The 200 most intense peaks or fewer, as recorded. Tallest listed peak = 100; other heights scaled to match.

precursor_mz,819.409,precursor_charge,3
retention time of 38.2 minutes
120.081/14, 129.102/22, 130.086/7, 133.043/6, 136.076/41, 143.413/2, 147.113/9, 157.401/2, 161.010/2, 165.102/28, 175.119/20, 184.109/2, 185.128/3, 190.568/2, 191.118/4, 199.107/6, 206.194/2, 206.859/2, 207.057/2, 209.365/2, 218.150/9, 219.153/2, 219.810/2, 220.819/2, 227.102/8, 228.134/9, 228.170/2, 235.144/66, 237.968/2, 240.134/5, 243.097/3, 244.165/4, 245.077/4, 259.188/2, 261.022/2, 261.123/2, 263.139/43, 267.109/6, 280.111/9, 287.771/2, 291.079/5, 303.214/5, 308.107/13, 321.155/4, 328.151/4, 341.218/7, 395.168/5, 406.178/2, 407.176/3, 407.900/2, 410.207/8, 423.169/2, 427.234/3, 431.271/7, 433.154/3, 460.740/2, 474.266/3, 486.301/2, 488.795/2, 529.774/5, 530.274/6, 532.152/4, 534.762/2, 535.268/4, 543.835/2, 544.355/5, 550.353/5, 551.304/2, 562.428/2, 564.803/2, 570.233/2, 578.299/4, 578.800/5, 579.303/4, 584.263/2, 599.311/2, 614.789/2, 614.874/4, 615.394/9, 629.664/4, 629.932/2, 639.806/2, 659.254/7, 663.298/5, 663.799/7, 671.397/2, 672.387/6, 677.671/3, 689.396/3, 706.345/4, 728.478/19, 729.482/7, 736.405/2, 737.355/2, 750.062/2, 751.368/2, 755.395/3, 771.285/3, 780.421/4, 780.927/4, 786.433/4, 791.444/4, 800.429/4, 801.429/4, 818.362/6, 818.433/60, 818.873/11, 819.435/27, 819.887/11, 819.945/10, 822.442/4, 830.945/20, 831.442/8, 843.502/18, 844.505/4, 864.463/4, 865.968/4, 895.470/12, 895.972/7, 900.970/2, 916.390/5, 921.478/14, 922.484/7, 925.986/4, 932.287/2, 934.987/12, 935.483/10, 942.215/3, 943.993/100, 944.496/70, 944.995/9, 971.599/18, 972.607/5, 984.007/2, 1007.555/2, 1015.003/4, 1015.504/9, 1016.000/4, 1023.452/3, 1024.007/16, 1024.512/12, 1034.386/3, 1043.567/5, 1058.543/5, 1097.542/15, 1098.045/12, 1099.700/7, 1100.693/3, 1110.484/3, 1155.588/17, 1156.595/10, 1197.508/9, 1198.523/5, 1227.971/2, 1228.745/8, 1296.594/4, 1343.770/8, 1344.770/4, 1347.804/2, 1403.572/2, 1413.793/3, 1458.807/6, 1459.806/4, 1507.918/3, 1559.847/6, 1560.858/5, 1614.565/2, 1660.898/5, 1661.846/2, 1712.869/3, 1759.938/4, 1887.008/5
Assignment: YVFC[+57.0215]PETTDDEKKDLAIQKR (high)
Modifications: carbamidomethylation on C4 | Share of listed intensity explained: 58% | Bonds covered: 18 of 19 | Species: Homo sapiens | Precursor neutral mass: 2455.205 Da
Peaks accounted for:
m/z 943.993: y16²⁺
m/z 944.496: y16²⁺+i
m/z 235.144: a2
m/z 263.139: b2
m/z 136.076: immonium Y
m/z 175.119: y1
m/z 830.945: y14²⁺
m/z 728.478: y6
m/z 971.599: y8
m/z 843.502: y7
m/z 1024.007: y17²⁺
m/z 1097.542: y18²⁺
m/z 120.081: immonium F
m/z 308.107: internal FC[+57.0215]
m/z 1024.512: y17²⁺+i
m/z 1098.045: y18²⁺+i
m/z 934.987: y16-H2O²⁺
m/z 895.470: y15²⁺
m/z 935.483: y16-H2O²⁺+i
m/z 1015.504: y17-NH3²⁺
m/z 944.995: y16²⁺+2i
m/z 280.111: internal FC[+57.0215]-CO
m/z 615.394: y5
m/z 831.442: y14²⁺+i
m/z 1343.770: y11
m/z 227.102: internal PE
m/z 1228.745: y10
m/z 410.207: b3
m/z 895.972: y15²⁺+i
m/z 431.271: y3
m/z 729.482: y6+i
m/z 659.254: internal PETTDD
m/z 1099.700: y9
m/z 672.387: y11²⁺
m/z 1559.847: y13
m/z 133.043: immonium C(cam)
m/z 199.107: internal PE-CO
m/z 1458.807: y12
m/z 1887.008: y16
m/z 972.607: y8+i
m/z 1560.858: y13+i
m/z 550.353: y9²⁺
m/z 544.355: y4
m/z 1660.898: y14
m/z 303.214: y2
m/z 1016.000: y17-NH3²⁺+i
m/z 245.077: internal DE
m/z 1015.003: y17-H2O²⁺
m/z 822.442: y14-NH3²⁺
m/z 328.151: internal PET
m/z 780.421: y13²⁺
m/z 1459.806: y12+i
m/z 1344.770: y11+i
m/z 780.927: y13²⁺+i
m/z 614.874: y10²⁺
m/z 844.505: y7+i
m/z 185.128: internal LA
m/z 407.176: internal VFC[+57.0215]
m/z 433.154: internal TTDD
m/z 486.301: y8²⁺
m/z 570.233: b4

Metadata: Sample origin: Homo sapiens. Sample details: clinical group: histologically normal; time: fetal; material: ovary; extract: basic reversed-phase peptide fractionation; method: basic reversed-phase fractionation, LTQ Orbitrap Elite; fraction: 07. Protease: trypsin. The fragmentation method was HCD.